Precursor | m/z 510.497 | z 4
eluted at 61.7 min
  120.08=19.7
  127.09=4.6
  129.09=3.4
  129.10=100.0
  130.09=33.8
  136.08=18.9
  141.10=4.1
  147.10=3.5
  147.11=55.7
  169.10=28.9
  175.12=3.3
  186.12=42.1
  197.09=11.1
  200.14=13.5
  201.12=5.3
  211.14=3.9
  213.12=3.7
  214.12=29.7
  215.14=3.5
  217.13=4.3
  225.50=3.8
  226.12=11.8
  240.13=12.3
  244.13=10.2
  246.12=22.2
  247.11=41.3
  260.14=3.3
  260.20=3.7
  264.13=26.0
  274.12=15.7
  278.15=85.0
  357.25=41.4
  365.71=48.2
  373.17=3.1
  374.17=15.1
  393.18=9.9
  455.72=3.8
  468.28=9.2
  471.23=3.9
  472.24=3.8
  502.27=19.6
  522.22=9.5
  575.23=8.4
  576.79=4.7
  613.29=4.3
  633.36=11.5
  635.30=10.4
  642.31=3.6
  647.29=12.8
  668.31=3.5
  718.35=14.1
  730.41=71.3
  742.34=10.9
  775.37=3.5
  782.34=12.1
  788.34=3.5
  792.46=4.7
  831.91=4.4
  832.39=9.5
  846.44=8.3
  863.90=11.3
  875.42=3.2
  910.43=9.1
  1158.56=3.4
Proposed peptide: VNVDKESDLEKM(ox)IEDMK, 0.99
Monoisotopic mass: 2037.9599 Da
Intensity explained: 46%
Bond coverage: 11 of 16
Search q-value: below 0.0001
Protein's organism: Solanum lycopersicum
Measured neutral mass: 2037.959 Da
Residues whose order the peaks leave open: V1-N2, D4-K5, E6-D8, L9-E10
Peak labels: 129.10 -> y1-H2O | 130.09 -> y1-NH3 | 147.11 -> y1 | 186.12 -> a2 | 197.09 -> y3^2+ | 214.12 -> b2 | 260.14 -> y2-H2O | 278.15 -> y2 | 373.17 -> internal DKE | 393.18 -> y3 | 455.72 -> y7^2+ | 472.24 -> internal VDKE | 522.22 -> y4 | 576.79 -> y9^2+ | 635.30 -> y5 | 668.31 -> b6-NH3 | 718.35 -> y6-CH4SO | 742.34 -> y12^2+ | 782.34 -> y6 | 846.44 -> y7-CH4SO | 863.90 -> y14^2+ | 910.43 -> y7

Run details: Organism of origin: Solanum lycopersicum. Sample details: strain: Micro-Tom; material: stamens from 10 mm floral buds. Digestion was done with trypsin. Instrument | Q Exactive.